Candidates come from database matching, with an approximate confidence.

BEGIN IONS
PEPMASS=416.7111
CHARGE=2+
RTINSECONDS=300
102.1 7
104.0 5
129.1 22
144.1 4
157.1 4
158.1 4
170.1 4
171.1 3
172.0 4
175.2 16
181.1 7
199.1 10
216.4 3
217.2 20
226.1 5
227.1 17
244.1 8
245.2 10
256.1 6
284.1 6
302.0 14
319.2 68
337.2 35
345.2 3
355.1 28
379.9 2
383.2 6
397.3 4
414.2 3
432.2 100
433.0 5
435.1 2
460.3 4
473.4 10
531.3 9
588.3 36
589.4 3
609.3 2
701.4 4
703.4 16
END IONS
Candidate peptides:
  EDGVLGSR [0.99]
Mods: none | Precursor error: -1.2 ppm | Intensity explained: 63% | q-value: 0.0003
Peak annotations: 102.1 (a1); 157.1 (y1-H2O); 158.1 (y1-NH3); 175.2 (y1); 227.1 (b2-H2O); 244.1 (y2-H2O); 245.2 (b2 or y2-NH3); 284.1 (b3-H2O); 302.0 (b3); 319.2 (y3); 383.2 (b4-H2O); 414.2 (y4-H2O); 432.2 (y4); 531.3 (y5); 588.3 (y6); 589.4 (y6 iso1); 703.4 (y7)

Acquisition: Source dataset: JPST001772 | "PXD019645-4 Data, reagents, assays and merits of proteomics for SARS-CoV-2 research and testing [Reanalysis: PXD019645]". Digestion: trypsin. Mass spectrometer: Orbitrap Fusion Lumos. Expect fragment mass errors of up to 0.5 m/z.